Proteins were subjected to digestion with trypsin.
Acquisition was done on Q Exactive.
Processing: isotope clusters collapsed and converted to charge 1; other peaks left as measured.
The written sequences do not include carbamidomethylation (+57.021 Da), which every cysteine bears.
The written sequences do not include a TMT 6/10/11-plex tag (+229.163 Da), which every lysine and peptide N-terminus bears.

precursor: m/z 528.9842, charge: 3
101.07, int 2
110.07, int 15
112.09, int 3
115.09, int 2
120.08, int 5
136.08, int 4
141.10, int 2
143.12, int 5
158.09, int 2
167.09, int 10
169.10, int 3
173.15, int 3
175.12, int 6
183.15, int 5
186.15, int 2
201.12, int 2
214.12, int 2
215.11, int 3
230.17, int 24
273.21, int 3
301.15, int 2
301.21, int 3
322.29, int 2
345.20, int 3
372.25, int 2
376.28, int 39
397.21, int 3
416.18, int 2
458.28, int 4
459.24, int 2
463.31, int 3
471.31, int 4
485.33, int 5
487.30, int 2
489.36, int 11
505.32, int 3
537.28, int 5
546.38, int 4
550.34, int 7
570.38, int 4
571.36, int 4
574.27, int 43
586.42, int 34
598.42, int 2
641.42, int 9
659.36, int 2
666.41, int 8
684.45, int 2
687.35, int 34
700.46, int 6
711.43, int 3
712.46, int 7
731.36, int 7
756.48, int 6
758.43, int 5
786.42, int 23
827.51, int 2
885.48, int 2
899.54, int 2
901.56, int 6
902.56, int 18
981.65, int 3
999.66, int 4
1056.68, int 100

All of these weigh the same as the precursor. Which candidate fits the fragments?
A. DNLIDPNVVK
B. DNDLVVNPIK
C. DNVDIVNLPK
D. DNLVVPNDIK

Best fit: B
Matched b and y ions per candidate: 3 for A, 9 for B, 7 for C and 4 for D.

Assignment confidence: 99%
Peaks accounted for: 230.17: tag ion; 345.20: b1; 376.28: y1; 459.24: b2; 489.36: y2; 574.27: b3; 586.42: y3; 659.36: a4; 687.35: b4; 700.46: y4; 758.43: a5; 786.42: b5